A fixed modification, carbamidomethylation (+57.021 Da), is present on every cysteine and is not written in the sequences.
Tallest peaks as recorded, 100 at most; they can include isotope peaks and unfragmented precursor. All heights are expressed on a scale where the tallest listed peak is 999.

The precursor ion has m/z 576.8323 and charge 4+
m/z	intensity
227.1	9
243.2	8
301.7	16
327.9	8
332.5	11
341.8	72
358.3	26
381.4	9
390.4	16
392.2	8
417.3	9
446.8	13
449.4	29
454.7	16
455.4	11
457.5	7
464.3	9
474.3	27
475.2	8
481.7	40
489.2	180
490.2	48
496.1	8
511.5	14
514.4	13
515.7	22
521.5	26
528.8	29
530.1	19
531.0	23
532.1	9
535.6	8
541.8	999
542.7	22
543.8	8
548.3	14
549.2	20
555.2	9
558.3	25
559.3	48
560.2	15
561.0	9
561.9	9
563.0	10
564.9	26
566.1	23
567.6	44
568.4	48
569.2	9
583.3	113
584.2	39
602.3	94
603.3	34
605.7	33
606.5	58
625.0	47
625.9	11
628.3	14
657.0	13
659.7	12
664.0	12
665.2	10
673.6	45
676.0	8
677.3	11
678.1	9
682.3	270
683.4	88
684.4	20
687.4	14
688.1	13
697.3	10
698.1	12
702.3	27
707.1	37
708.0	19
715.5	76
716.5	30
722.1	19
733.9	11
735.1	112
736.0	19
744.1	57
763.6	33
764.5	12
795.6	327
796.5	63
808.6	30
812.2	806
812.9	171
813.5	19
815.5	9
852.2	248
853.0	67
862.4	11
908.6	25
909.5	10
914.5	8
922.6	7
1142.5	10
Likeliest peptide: DKPEIVPLDKLPPFILPNMK
Estimated probability: 99%
Modifications: none; Calculated monoisotopic mass: 2303.2963 Da; Precursor error: +1.6 ppm; Bond coverage: 8 of 19; Precursor neutral mass: 2303.300 Da
Assigned peaks:
489.2,y4
602.3,y5 +L
715.5,y6 +I
358.3,y6^2
528.8,y9^2 +PPF
763.6,y13^2
812.2,y14^2 +P
541.8,y14^3
583.3,b5
682.3,b6 +V
341.8,b6^2
625.0,b11^2
673.6,b12^2 +P
795.6,b14^2 +PF
852.2,b15^2 +I
908.6,b16^2 +L
559.3,b10-H2O^2
490.2,y4+i
584.2,b5+i
603.3,y5+i
683.4,b6+i
716.5,y6+i

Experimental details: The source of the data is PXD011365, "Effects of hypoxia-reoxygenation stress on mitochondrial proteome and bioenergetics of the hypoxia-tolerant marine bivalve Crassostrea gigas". Source organism: Magallana gigas. Conditions of this sample: material: gill mitochondria; extract: phosphoprotein-enriched mitochondrial proteins. Proteins were proteolysed with trypsin. Fragments were measured at unit resolution, so match them within 0.5 m/z.